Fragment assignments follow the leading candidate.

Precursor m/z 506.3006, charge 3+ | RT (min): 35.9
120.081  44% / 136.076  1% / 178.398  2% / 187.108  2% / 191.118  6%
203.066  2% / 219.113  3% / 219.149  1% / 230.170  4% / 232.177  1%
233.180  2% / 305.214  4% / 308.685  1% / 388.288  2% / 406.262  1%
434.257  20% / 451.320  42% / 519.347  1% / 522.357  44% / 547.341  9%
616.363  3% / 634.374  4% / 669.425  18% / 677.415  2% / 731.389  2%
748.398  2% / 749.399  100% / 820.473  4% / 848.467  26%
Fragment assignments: 451.320 y_1+, 522.357 y_2+, 669.425 y_3+, 434.257 b_1+, 547.341 b_2+, 634.374 b_3+, 749.399 b_4+, 848.467 b_5+, 616.363 b_3-H2O+, 731.389 b_4-H2O+, 406.262 a_1+, 519.347 a_2+, 820.473 a_5+, 191.118 int(FA-CO), 203.066 int(SD), 219.113 int(FA), 120.081 imm F, 305.214 whole tag
Best hit: (tmtpro)-EISDVFAK(tmtpro) [confident, 99%]
Modified residues: a TMTpro tag on the N-terminus and a TMTpro tag on K8 | Calculated mass: 1515.8794 Da | Backbone bonds with an ion: 7 of 7 | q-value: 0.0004 | Organism: Saccharomyces cerevisiae | Neutral mass: 1515.880 Da

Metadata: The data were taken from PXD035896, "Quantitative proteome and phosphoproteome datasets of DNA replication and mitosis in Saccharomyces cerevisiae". The sample was obtained from Saccharomyces cerevisiae. The study profiles proteome and phosphoproteome changes during S-phase progression and mitotic arrest in budding yeast. Triplicate cultures were synchronized in G1 with alpha factor and released into fresh medium (harvested at 30 and 40 min, early and late S-phase) or into nocodazole (harvested at 90 min, mitotic arrest). Samples were multiplexed with TMT isobaric tags. Conditions of this sample: strain: W303; material: cells; genotype: wild type; medium: YEPD (yeast extract, peptone, glucose); method: TMT isobaric labelling. The enzyme used for digestion was trypsin. Which fragmentation method? HCD.